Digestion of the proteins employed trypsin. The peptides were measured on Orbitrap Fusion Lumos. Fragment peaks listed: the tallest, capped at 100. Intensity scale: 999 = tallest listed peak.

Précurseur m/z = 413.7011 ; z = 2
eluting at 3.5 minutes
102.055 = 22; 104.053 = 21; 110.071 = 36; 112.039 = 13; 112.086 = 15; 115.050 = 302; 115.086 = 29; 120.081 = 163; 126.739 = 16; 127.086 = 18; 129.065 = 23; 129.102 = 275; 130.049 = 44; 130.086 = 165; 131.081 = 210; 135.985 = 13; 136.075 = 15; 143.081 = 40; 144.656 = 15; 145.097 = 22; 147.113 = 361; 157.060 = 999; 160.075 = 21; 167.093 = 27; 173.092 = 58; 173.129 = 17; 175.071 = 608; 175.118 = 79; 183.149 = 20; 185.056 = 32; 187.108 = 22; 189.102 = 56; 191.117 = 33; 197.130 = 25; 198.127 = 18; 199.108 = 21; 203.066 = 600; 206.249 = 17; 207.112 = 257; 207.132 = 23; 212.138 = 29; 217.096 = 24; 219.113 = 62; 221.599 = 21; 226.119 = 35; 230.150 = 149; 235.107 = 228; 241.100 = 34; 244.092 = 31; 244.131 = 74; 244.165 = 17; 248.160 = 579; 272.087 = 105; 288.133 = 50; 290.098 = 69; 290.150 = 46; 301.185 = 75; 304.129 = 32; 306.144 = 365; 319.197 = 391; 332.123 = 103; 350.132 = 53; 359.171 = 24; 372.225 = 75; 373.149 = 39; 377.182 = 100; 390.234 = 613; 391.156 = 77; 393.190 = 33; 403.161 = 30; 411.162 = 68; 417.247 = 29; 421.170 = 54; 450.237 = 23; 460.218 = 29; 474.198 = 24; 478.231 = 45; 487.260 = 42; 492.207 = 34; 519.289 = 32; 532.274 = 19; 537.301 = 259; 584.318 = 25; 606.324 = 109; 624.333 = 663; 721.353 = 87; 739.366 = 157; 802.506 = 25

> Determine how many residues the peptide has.
Peptide length = 8 residues.

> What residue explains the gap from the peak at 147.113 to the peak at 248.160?
The separation is 101.047, consistent with threonine (T) at residue mass 101.048.

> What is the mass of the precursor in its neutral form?
It comes to 825.388 Da, via (m/z − 1.00728) × 2.

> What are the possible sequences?
SDSFAATK, probability 99%

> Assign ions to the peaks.
* 115.086 = internal AA-CO
* 120.081 = imm F
* 129.102 = y1-H2O
* 130.086 = y1-NH3
* 143.081 = internal AA
* 145.097 = internal AT-CO
* 147.113 = y1
* 173.092 = internal AT
* 175.071 = a2
* 185.056 = b2-H2O
* 187.108 = y4-NH3^2+
* 191.117 = internal FA-CO
* 203.066 = b2
* 207.112 = internal SF-CO
* 217.096 = internal SF-H2O
* 219.113 = internal FA
* 226.119 = internal AAT-H2O
* 230.150 = y2-H2O
* 235.107 = internal SF
* 244.131 = internal AAT
* 248.160 = y2
* 272.087 = b3-H2O
* 288.133 = internal SFA-H2O
* 290.098 = b3
* 290.150 = internal FAA
* 301.185 = y3-H2O
* 306.144 = internal SFA
* 319.197 = y3
* 332.123 = internal DSF-H2O
* 350.132 = internal DSF
* 372.225 = y4-H2O
* 377.182 = internal SFAA
* 390.234 = y4
* 421.170 = internal DSFA
* 519.289 = y5-H2O
* 537.301 = y5
* 606.324 = y6-H2O
* 624.333 = y6
* 721.353 = y7-H2O
* 739.366 = y7

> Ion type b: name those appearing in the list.
b2 and b3.

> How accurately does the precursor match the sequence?
The m/z calculates to 413.7007, so the error is +1.0 ppm.